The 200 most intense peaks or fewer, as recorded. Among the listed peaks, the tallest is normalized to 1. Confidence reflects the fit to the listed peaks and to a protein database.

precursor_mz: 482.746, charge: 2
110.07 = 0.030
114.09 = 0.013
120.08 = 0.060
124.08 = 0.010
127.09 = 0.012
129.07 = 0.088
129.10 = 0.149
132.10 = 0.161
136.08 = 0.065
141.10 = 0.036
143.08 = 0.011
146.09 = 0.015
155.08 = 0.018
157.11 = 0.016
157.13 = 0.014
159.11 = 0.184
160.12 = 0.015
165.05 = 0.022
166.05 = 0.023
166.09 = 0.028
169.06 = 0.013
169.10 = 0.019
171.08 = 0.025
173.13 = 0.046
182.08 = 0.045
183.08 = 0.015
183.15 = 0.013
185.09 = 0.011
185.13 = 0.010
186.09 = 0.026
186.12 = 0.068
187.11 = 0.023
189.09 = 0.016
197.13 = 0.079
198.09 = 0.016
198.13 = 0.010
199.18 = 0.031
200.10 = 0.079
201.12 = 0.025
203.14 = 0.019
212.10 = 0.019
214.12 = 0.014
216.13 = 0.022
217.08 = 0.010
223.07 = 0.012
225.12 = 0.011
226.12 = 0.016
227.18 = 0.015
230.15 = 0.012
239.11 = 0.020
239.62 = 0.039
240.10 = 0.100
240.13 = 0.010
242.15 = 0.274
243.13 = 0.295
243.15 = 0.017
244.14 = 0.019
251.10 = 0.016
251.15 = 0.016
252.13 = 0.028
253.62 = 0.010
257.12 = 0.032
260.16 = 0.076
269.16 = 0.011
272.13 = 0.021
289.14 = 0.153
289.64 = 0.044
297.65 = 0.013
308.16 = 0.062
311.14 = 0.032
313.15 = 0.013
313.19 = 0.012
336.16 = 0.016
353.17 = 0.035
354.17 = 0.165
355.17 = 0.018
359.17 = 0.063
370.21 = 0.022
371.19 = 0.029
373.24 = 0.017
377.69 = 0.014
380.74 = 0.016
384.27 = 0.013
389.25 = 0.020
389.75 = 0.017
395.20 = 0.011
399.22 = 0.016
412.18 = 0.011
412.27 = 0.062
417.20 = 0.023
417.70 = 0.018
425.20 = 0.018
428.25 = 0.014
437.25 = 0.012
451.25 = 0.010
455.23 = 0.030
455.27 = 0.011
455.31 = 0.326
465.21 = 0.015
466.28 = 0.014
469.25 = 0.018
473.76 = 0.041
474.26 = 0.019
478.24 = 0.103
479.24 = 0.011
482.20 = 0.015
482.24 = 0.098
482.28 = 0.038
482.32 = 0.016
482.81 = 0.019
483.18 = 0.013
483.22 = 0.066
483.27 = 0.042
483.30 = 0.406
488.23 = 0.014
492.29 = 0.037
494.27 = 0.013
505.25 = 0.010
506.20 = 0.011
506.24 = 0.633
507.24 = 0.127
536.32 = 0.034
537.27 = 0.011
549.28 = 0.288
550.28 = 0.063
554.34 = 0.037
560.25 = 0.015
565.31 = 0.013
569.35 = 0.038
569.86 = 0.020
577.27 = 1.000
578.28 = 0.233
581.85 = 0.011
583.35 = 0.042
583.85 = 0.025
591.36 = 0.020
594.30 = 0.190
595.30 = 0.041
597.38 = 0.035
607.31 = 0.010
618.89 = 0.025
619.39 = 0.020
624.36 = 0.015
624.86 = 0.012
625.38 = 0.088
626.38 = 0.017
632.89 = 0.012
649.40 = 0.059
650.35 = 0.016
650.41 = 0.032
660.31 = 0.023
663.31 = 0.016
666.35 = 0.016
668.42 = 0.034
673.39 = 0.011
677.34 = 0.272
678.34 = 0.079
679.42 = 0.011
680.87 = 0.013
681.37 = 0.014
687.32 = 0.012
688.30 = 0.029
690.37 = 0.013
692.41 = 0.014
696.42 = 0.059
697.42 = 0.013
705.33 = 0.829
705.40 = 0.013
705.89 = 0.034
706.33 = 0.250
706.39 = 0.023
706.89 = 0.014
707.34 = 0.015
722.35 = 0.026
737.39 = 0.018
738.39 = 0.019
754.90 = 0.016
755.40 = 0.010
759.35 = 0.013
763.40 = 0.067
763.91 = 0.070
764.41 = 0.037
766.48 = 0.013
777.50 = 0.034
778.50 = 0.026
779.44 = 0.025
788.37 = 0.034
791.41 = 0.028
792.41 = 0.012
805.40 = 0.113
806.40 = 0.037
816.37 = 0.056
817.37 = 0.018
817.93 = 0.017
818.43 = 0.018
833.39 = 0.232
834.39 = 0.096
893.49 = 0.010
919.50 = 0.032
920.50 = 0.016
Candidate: RDSFAQQL
Reliability: 0.99
Could also be: -
Formula: C41H65N13O14
Theoretical neutral mass: 963.4774 Da
Explained intensity: 54%
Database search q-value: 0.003
Organism: Homo sapiens
Order not shown by the fragments: R1-D2
Fragment assignments: b5 = 577.27, b6 = 705.33, b4 = 506.24, y2-NH3 = 243.13, a5 = 549.28, y2-H2O = 242.15, a6 = 677.34, b6 13C = 706.33, b5 13C = 578.28, b7 = 833.39, y1 = 132.10, b5(2+) = 289.14, b4 13C = 507.24, a7 = 805.40, a4 = 478.24, b7 13C = 834.39, int. AQ = 200.10, a6 13C = 678.34, y2 = 260.16, a5 13C = 550.28, b3 = 359.17, imm(F) = 120.08, b7-NH3 = 816.37, b5(2+) 13C = 289.64, a7 13C = 806.40, b6(2+) = 353.17, int. QQ = 257.12, y3-NH3 = 371.19, b6-NH3 = 688.30, b7(2+) = 417.20, y3-H2O = 370.21, b2 = 272.13, y2-NH3 13C = 244.14, b7-NH3 13C = 817.37, b7(2+) 13C = 417.70, y2-H2O 13C = 243.15, b6 13C2 = 707.34, b5-NH3 = 560.25, b4-H2O = 488.23, y1-H2O = 114.09, b6-H2O = 687.32, a4 13C = 479.24, b4(2+) = 253.62

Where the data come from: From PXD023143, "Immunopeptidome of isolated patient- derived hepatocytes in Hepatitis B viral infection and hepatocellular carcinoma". organism=Homo sapiens. Conditions of this sample: extract: HLA-I bound peptides (immunoprecipitation). Enzyme field: none; sample not digested. Setup: Orbitrap Fusion Lumos, HCD.